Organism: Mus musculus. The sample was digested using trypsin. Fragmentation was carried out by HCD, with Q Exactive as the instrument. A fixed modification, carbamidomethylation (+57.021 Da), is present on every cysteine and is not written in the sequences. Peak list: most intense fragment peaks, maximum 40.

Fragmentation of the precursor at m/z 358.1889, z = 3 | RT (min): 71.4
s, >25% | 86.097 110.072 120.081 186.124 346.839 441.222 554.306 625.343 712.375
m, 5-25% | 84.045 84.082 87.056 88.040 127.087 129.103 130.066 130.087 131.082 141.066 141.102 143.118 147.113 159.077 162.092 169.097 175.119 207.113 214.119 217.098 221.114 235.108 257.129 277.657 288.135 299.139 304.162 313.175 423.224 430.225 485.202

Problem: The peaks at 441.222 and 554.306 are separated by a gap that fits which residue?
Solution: The step is 113.084; leucine or isoleucine (L/I) has residue mass 113.084 and matches it.

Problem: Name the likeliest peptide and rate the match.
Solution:
1. NVFSALHER: confident

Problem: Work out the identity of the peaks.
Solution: F immonium (120.08), a2 (186.12), y3 (441.22), L/I immonium (86.10), y6 (712.38), y5 (625.34), y4 (554.31), H immonium (110.07), y7^2 (430.23), y3^2 (221.11), y2 (304.16), y4^2 (277.66), internal FS-28 (207.11), internal SA (159.08), y5^2 (313.18), y1 (175.12), internal SA-18 (141.07), internal FS-18 (217.10), a1 (87.06), internal SA-28 (131.08), internal FS (235.11), b2 (214.12), E-18 immonium (84.05)